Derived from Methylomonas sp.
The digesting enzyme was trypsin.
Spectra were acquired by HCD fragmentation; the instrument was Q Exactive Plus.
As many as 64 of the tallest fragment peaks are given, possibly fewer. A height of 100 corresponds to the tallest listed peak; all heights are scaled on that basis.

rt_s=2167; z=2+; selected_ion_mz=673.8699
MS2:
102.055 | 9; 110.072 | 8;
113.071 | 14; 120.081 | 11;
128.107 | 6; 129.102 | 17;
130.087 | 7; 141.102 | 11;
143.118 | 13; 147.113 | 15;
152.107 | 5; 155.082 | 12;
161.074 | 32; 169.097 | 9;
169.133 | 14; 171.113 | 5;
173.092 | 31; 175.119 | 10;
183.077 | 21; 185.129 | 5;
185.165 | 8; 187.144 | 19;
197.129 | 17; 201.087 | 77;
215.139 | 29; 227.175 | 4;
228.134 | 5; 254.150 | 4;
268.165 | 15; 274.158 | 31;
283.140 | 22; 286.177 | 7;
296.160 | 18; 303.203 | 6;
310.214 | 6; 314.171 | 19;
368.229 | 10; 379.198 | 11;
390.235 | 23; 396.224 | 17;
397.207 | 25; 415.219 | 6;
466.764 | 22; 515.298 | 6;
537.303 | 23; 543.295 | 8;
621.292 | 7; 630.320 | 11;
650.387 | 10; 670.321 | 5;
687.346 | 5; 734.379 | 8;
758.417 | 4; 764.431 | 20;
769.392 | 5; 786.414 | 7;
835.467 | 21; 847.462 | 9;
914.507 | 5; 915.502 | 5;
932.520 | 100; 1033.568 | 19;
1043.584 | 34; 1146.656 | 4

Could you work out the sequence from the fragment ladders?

The precursor is at m/z 673.8699, its charge is 2+, and its neutral mass is 1345.725 Da.

Take water plus a proton (19.018) as the start and read the y series from the C-terminus:
y1 147.113: +128.095 = K
y ion 303.203: +156.090 = possibly R, or G + V
y ion 390.235: +87.032 = S
y ion 537.303: +147.068 = F
y ion 650.387: +113.084 = L/I
y ion 764.431: +114.044 = N
y ion 835.467: +71.036 = A
y ion 932.520: +97.053 = P
y ion 1033.568: +101.048 = T
y ion 1146.656: +113.088 = L/I
Intact peptide (MH+) less the final y ion: 200.08 = possibly A + E

b ladder as read from the N-terminus, with a proton (1.007) as the base:
b2 201.087: +200.080 = possibly A + E
b3 314.171: +113.084 = L/I
b4 415.219: +101.048 = T

Together the steps give [200.080 Da]LTPANLFS[156.090 Da]K, with each open stretch written as its mass. Any L could be I.

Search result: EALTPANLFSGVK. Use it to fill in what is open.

200.080 = EA (calculated 200.080)
156.090 = GV (calculated 156.090)
The peptide's calculated mass is 1345.724 Da.

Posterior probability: 99%
What each peak is: 102.055 is a1; 120.081 is imm(F); 129.102 is y1-H2O; 130.087 is y1-NH3; 141.102 is int(PA-CO); 147.113 is y1; 169.097 is int(PA); 173.092 is a2; 183.077 is b2-H2O; 185.129 is int(AL); 187.144 is int(LT-CO); 197.129 is int(LT-H2O); 201.087 is b2; 215.139 is int(LT); 228.134 is int(NL); 283.140 is int(PAN); 286.177 is a3; 296.160 is b3-H2O; 303.203 is y3; 314.171 is b3; 390.235 is y4; 396.224 is int(PANL); 397.207 is b4-H2O; 415.219 is b4; 466.764 is y9^2; 537.303 is y5; 543.295 is int(PANLF); 650.387 is y6; 764.431 is y7; 835.467 is y8; 914.507 is y9-H2O; 915.502 is y9-NH3; 932.520 is y9; 1033.568 is y10; 1146.656 is y11